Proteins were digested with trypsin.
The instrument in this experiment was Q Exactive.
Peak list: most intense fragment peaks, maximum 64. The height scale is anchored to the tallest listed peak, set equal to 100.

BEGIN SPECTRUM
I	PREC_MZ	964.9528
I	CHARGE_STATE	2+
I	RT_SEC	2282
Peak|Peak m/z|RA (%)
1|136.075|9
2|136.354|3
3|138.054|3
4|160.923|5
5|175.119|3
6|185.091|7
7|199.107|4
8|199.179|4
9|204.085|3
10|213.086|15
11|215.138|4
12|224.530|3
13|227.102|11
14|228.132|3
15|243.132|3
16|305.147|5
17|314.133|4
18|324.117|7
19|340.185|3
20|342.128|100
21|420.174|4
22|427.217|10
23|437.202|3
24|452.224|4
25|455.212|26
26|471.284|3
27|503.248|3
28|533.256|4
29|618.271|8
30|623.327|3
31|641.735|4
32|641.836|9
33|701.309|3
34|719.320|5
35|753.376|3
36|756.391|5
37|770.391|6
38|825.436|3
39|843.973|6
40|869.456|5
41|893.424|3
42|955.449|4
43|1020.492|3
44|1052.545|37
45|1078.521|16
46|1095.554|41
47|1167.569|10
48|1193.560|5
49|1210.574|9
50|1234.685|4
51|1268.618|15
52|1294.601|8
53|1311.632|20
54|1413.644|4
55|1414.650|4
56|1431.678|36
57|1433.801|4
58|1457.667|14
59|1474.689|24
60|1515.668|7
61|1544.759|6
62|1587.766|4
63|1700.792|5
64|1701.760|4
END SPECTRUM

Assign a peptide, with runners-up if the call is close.
#1 DPEIYTDPEVFK(carb)YNR | highly likely

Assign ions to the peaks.
b3 342.128, y8 1095.554, b4 455.212, y11 1474.689, y10 1311.632, y8-NH3 1078.521, b2 213.086, y11-NH3 1457.667, int PE 227.102, a4 427.217, y9 1210.574, Imm-Y 136.075, b5 618.271, y10-NH3 1294.601, b3-H2O 324.117, a2 185.091, y5 770.391, b6 719.320, y6 869.456, y9-NH3 1193.560, a3 314.133, int PE-CO 199.107, y12 1587.766, y3 452.224, int EI-CO 215.138, y4 623.327, int PEI 340.185, b6-H2O 701.309, int EI 243.132, y1 175.119, b4-H2O 437.202, int PEIY 503.248

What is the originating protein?
Prostacyclin synthase (PTGIS, A0A8I3PJM8), residues 394 to 408.

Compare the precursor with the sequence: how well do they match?
That is an error of -2.2 ppm, since the calculated m/z is 964.9549.

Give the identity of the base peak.
The ion b3 accounts for m/z 342.128: the first 3 residues (DPE), charge 1+.